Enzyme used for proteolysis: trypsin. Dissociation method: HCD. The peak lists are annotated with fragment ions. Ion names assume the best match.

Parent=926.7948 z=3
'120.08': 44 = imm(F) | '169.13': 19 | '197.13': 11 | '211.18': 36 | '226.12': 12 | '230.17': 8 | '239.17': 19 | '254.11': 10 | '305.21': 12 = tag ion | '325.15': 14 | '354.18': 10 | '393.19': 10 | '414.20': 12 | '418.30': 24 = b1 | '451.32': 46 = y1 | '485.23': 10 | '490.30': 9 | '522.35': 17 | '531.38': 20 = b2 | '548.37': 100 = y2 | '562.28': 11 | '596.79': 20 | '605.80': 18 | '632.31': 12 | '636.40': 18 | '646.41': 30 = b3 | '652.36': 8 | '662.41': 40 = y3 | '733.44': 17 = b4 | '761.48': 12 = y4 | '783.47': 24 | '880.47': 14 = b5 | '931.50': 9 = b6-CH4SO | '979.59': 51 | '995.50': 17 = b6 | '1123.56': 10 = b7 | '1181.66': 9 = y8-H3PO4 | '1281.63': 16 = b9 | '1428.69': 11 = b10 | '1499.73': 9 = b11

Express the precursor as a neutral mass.
The neutral mass is 2777.363 Da, from (m/z − 1.00728) × 3.

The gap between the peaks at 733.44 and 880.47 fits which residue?
Spacing 147.03 -> methionine (M) with oxidation, residue mass 147.04.

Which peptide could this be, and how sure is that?
- [TMTpro]-LIDSM[Oxidation]DQSAFAGFS[Phospho]FVNPK[TMTpro] [0.99]

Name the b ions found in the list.
b1, b2, b3, b4, b5, b6, b7, b9, b10 and b11.

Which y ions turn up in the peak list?
y1, y2, y3 and y4.

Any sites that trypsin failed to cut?
Count: 0.